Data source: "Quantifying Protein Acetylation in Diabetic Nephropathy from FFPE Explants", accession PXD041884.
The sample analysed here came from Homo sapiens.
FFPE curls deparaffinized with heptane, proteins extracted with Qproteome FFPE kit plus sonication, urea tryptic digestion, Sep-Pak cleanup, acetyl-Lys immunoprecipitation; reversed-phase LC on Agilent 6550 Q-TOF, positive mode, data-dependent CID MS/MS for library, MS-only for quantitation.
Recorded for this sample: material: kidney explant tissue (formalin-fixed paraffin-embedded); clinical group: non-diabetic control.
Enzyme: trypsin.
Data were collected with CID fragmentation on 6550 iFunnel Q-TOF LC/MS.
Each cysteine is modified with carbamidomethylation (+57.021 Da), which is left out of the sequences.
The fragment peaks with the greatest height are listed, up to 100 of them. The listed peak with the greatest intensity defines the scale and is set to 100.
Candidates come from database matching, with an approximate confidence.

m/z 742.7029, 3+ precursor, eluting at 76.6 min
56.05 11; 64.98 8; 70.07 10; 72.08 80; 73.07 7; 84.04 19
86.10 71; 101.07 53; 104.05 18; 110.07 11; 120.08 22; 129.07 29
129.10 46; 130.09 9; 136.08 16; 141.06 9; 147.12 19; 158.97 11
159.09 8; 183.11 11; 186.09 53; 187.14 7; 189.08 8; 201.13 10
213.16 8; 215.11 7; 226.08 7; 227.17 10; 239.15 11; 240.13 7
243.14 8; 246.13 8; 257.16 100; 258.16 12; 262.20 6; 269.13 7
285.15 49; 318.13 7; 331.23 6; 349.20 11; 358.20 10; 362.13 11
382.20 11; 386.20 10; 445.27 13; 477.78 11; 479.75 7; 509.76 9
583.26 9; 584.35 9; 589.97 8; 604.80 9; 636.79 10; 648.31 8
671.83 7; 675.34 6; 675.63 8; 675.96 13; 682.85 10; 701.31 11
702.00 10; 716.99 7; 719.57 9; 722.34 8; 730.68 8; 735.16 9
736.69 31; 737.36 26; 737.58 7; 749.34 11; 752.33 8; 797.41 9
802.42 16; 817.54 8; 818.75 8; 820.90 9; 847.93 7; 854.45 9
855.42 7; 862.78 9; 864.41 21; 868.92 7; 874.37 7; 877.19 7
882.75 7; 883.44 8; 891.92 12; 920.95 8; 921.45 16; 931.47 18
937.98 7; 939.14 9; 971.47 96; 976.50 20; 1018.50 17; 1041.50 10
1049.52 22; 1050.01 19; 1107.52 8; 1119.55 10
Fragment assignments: 257.16 (a(4)) | 971.47 (y(17)^2) | 72.08 (imm. V) | 86.10 (imm. L/I) | 186.09 (b(3)) | 101.07 (a(2)) | 285.15 (b(4)) | 129.10 (y(1)-H2O) | 736.69 (parent-H2O^3) | 129.07 (b(2)) | 1049.52 (y(19)^2) | 864.41 (y(15)^2) | 976.50 (b(10)) | 84.04 (imm. E-H2O) | 147.12 (y(1)) | 104.05 (imm. M) | 931.47 (y(8)) | 1018.50 (y(9)) | 802.42 (y(7)) | 921.45 (y(16)^2 iso1) | 445.27 (y(4)) | 749.34 (y(13)-NH3^2) | 701.31 (y(12)^2) | 386.20 (b(5)) | 1119.55 (y(10)) | 509.76 (y(9)^2) | 130.09 (y(1)-NH3) | 920.95 (y(16)^2) | 213.16 (int VL) | 318.13 (int TSE) | 855.42 (y(15)-H2O^2) | 331.23 (y(3))
Best candidate: GAGVTLNVLEMTSEDLENALK and a sodium ion in place of a proton (+21.982 Da), position not fixed by the fragments
How sure: probable, 90%
Could also be: none in contention